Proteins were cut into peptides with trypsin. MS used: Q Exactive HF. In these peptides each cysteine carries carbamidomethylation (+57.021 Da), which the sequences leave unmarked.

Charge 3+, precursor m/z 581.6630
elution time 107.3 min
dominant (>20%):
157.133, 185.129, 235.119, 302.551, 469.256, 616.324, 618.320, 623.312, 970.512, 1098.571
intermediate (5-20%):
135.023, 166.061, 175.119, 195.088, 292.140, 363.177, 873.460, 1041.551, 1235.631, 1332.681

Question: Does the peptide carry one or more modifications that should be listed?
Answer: No reportable modification.

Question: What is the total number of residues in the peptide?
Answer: Its length is 16 residues.

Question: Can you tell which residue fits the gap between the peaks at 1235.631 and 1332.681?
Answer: Peak-to-peak difference 97.050; matches proline (P), residue mass 97.053.

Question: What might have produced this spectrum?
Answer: LALLPHGAPSGLFFFR (high)

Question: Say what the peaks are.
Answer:
a2 157.133
y1 175.119
b2 185.129
internal HG 195.088
internal PH 235.119
internal PHG 292.140
internal PHGA 363.177
y3 469.256
y4 616.324
y11++ 618.320
y7 873.460
y8 970.512
y9 1041.551
y10 1098.571
y11 1235.631
y12 1332.681

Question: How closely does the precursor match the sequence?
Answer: The error is +0.2 ppm relative to the theoretical m/z of 581.6629.

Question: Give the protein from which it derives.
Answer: Short-chain dehydrogenase/reductase (KK1_008611, A0A151TQW9), residues 294 to 309.

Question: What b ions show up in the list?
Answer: b2.